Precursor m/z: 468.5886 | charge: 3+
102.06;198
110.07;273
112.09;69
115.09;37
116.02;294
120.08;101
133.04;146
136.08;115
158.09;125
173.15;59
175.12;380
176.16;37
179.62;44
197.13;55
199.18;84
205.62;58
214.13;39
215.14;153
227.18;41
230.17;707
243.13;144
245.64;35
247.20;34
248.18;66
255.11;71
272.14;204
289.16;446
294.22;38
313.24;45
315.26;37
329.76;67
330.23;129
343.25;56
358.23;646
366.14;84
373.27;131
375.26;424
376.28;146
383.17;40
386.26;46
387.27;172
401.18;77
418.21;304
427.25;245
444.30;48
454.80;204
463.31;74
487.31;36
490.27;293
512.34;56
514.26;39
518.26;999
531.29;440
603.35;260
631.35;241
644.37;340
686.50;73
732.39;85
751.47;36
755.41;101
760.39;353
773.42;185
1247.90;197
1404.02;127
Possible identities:
- (+229.16)-QC(+57.02)IEIIENR (confident, 99%)
Molecular formula: C56[13C]4H103N16[15N]O19S
Calculated mass: 1402.7441 Da
Mass error: -0.1 ppm
Cleavages seen: 8 of 8
Organism: Homo sapiens
Residues the ladder does not order: none
Peak assignments:
102.06;198 = E immonium
110.07;273 = ?
112.09;69 = R-NH3 immonium
115.09;37 = ?
116.02;294 = ?
120.08;101 = ?
133.04;146 = C(cam) immonium
136.08;115 = ?
158.09;125 = y1-NH3
173.15;59 = ?
175.12;380 = y1
176.16;37 = ?
179.62;44 = ?
197.13;55 = ?
199.18;84 = internal-II-CO
205.62;58 = ?
214.13;39 = ?
215.14;153 = internal-IE-CO
227.18;41 = internal-II
230.17;707 = whole tag
243.13;144 = internal-IE
245.64;35 = ?
247.20;34 = ?
248.18;66 = ?
255.11;71 = ?
272.14;204 = y2-NH3
289.16;446 = y2
294.22;38 = ?
313.24;45 = ?
315.26;37 = ?
329.76;67 = ?
330.23;129 = a1
343.25;56 = ?
358.23;646 = b1
366.14;84 = ?
373.27;131 = ?
375.26;424 = ?
376.28;146 = ?
383.17;40 = ?
386.26;46 = ?
387.27;172 = ?
401.18;77 = y3-NH3
418.21;304 = y3
427.25;245 = ?
444.30;48 = ?
454.80;204 = ?
463.31;74 = ?
487.31;36 = ?
490.27;293 = a2
512.34;56 = ?
514.26;39 = y4-NH3
518.26;999 = b2
531.29;440 = y4
603.35;260 = a3
631.35;241 = b3
644.37;340 = y5
686.50;73 = ?
732.39;85 = a4
751.47;36 = ?
755.41;101 = y6-H2O
760.39;353 = b4
773.42;185 = y6
1247.90;197 = ?
1404.02;127 = ?

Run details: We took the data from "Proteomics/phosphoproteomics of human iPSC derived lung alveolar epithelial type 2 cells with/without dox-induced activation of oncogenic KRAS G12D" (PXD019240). Sample origin: Homo sapiens. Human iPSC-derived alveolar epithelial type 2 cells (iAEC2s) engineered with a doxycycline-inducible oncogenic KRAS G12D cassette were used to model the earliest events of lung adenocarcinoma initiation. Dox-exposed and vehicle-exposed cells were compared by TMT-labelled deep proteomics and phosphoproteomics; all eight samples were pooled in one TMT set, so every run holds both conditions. Proteins were cut into peptides with trypsin. Data were collected on Q Exactive HF-X. Peaks come from MaxQuant's processed lists, in which most multiply charged fragments are given as 1+.